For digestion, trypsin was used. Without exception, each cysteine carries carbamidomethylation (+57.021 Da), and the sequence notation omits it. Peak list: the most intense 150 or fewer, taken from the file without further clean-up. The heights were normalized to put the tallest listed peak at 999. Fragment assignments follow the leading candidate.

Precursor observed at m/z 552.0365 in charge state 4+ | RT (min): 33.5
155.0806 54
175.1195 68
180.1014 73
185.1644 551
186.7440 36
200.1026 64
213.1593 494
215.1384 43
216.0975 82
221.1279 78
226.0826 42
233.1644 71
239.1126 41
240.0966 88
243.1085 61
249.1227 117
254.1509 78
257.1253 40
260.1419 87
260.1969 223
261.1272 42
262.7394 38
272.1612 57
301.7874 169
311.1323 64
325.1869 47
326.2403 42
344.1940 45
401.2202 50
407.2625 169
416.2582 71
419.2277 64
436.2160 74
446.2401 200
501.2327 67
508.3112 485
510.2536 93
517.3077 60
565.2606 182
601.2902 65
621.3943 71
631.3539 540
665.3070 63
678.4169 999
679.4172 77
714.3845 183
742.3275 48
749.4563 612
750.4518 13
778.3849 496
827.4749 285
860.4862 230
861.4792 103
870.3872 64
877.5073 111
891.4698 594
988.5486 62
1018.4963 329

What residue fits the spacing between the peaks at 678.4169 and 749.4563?
The distance between the peaks is 71.0394, which fits the residue mass of alanine (A), 71.0371.

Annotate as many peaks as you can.
260.20 = y2, 407.26 = y3, 508.31 = y4, 621.39 = y5, 678.42 = y6, 749.46 = y7, 877.51 = y8, 260.14 = b2, 501.23 = b8^2, 565.26 = b9^2, 860.49 = y8-17, 988.55 = y9-17, 742.33 = b6-17, 870.39 = b7-17, 254.15 = internal-GIT-18, 257.13 = internal-QAG, 272.16 = internal-GIT, 419.23 = internal-GITF, 679.42 = y6 M+1

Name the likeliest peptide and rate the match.
MKHFQSQNQAQQAGITFLK, near certain

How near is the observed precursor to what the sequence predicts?
Error +0.4 ppm vs. calculated m/z 552.0363.

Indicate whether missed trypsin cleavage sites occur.
Yes; the enzyme missed 1, after K2.

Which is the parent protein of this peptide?
FAD dependent oxidoreductase domain-containing protein (SMACR_02862, A0A8S8ZS38), residues 102 to 120.

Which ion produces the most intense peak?
The peak at m/z 678.4169 is the ion y6, which here means the last 6 residues (GITFLK), charge 1+.